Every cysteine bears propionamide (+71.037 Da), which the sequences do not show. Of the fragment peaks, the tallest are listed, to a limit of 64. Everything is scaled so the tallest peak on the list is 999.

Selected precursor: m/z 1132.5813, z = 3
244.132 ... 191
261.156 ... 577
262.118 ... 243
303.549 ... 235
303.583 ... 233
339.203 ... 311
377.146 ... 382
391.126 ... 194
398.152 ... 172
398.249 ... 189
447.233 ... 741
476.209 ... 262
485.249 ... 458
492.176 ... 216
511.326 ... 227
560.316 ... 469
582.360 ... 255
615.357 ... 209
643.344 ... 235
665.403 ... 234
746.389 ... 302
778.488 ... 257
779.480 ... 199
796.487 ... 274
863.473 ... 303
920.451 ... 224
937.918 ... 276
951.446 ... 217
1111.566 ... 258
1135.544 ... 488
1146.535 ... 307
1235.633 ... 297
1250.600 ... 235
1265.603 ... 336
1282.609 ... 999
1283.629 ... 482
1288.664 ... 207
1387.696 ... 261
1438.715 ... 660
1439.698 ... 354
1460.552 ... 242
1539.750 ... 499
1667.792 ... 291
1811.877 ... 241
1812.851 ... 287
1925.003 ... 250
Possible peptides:
1. VIINAATLTGAM[+15.9949]DIALGSGATGVFTNSSWLWNK 0.90
Mods: oxidation on M12
Chemical formula: C152H239N39O47S
Precursor error: -0.3 ppm
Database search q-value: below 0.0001
Protein: Cytosol aminopeptidase (LAP3, P00727)
Protein positions: 385-417
Taxon: Bos taurus
Measured neutral mass: 3394.722 Da
Residues whose order the peaks leave open: V1-A5, T7-L8, T9-L16, G17-S18, G19-A20, G22-V23, T25-N26, N32-K33
Assignments: y10 1282.609; y3 447.233; y12 1438.715; y2 261.156; y13 1539.750; y9 1135.544; y4 560.316; internal-TGAM[+15.9949] 377.146; y10-NH3 1265.603; y5 746.389; y15 1667.792; b8 796.487; b8-H2O 778.488; b6 582.360; y17 1811.877; b7-H2O 665.403; b5 511.326; y7 920.451; b8-NH3 779.480; internal-GAM[+15.9949]D 391.126; y2-NH3 244.132

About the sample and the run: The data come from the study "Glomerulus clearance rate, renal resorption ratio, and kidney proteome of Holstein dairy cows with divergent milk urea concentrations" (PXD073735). Material from Bos taurus was analysed. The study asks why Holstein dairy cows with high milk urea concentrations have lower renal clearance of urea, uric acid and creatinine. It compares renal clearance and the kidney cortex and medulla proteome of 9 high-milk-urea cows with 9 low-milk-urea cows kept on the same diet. The sample: strain: German Holstein; material: kidney cortex and medulla; medium: total mixed ration, 15% crude protein. Digestion enzyme: trypsin. Measurements were performed with Q Exactive HF as the instrument.